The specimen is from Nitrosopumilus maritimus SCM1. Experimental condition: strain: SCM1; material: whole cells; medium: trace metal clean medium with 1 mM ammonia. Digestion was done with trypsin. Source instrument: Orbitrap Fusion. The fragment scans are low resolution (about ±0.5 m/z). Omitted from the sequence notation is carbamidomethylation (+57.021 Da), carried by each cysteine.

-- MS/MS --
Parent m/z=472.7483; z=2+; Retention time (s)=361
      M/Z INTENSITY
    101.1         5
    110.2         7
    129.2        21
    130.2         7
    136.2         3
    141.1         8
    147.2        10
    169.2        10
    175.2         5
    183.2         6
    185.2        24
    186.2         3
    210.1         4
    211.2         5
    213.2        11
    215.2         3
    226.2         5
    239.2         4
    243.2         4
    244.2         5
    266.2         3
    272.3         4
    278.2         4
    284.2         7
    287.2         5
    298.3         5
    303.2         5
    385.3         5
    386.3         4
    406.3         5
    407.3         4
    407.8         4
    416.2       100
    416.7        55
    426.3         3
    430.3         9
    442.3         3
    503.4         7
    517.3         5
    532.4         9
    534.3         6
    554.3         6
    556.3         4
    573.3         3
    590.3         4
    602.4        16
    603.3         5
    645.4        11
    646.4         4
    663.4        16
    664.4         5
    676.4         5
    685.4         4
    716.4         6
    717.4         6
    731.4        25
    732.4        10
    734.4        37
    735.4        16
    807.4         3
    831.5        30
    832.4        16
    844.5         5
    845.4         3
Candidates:
1) IPAEQQMK 0.99
Theoretical neutral mass: 943.4797 Da | Mass error: +2.5 ppm | From protein: 5-formaminoimidazole-4-carboxamide-1-(beta)-D-ribofuranosyl 5'-monophosphate synthetase (purP, A9A1D3) | Precursor neutral mass: 943.482 Da | Residues whose order the peaks leave open: none
Peak assignments:
129.2  y(1)-H2O
147.2  y(1)
183.2  a(2)
211.2  b(2)
278.2  y(2)
406.3  y(3)
416.2  y(7) 2+
517.3  y(4)-NH3
534.3  y(4)
645.4  y(5)-H2O
663.4  y(5)
664.4  y(5) 13C
716.4  y(6)-H2O
717.4  y(6)-NH3
734.4  y(6)
735.4  y(6) 13C
831.5  y(7)
832.4  y(7) 13C